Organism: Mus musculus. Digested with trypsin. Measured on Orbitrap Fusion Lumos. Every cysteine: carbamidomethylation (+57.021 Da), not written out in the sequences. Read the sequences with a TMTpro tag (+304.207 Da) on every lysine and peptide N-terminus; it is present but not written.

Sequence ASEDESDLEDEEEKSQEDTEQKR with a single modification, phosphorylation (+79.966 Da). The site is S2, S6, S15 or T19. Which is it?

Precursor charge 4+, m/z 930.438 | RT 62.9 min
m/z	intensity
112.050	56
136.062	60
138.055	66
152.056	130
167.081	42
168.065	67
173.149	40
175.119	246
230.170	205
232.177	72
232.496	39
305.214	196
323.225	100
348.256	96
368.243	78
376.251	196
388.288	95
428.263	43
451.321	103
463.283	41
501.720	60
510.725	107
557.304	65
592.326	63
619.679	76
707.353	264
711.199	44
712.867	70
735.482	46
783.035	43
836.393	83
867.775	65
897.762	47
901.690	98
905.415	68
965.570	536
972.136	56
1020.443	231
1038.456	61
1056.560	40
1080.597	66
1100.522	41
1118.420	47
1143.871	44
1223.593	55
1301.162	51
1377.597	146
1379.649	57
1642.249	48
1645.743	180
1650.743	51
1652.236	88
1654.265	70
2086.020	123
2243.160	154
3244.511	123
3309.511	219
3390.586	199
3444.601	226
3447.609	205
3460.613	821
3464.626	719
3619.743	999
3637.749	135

Placement on S6 fits b3+ at 592.326, b4+ at 707.353 and b5+ at 836.393; placement on S2 does not. Judged by y10+++ at 619.679, y9++ at 712.867 and y16+++ at 867.775, the fit is to S6 and not to S15. Ion(s) y10+++ at 619.679, y9++ at 712.867 and y5+ at 965.570: match for S6, no match for T19. So it is S6: ASEDES(ph)DLEDEEEKSQEDTEQKR.

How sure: 0.99
Identified fragments:
175.12  y1+
735.48  y3+
368.24  y3++
965.57  y5+
1080.60  y6+
712.87  y9++
619.68  y10+++
1301.16  y16++
867.78  y16+++
376.25  b1+
463.28  b2+
592.33  b3+
707.35  b4+
836.39  b5+
1118.42  b7+
1377.60  b18++
905.42  b6-H3PO4+
1020.44  b7-H3PO4+
348.26  a1+
305.21  tag ion